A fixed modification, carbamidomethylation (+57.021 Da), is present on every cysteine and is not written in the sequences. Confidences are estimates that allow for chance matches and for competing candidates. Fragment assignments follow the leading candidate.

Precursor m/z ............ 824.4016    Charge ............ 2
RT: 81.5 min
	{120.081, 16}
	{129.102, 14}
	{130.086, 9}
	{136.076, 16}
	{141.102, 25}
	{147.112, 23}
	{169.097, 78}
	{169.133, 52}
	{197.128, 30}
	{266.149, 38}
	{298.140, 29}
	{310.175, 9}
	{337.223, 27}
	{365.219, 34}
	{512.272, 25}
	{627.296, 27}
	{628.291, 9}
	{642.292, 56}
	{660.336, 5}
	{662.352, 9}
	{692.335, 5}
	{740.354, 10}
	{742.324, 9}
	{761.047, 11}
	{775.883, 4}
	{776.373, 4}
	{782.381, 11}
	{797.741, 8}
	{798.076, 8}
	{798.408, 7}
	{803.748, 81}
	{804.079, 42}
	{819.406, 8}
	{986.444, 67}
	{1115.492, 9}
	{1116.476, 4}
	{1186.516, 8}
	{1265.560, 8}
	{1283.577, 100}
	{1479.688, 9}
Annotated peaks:
mz,ion
147.112,y1
310.175,y2
512.272,y4
627.296,y5
742.324,y6
986.444,y8
1115.492,y9
1186.516,y10
1283.577,y11
642.292,y11++
1479.688,y13
740.354,y13++
169.097,b2
266.149,b3
365.219,b4
662.352,b7
129.102,y1-H2O
130.086,y1-NH3
1265.560,y11-H2O
141.102,a2
337.223,a4
169.133,internal PV-CO
197.128,internal PV
298.140,internal PAE
120.081,F immonium
136.076,Y immonium
Rank 1: PAPVPAEPFDN[+0.9840]TTYK
Probability: 0.99
Runners-up: none in contention
Mods: deamidation on N11
Mass error: +3.5 ppm
Protein's organism: Homo sapiens
Observed mass: 1646.789 Da

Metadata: organism=Homo sapiens. Recorded for this sample: method: Q Exactive, LC-MS/MS. For digestion, trypsin was used. Fragmentation type: HCD.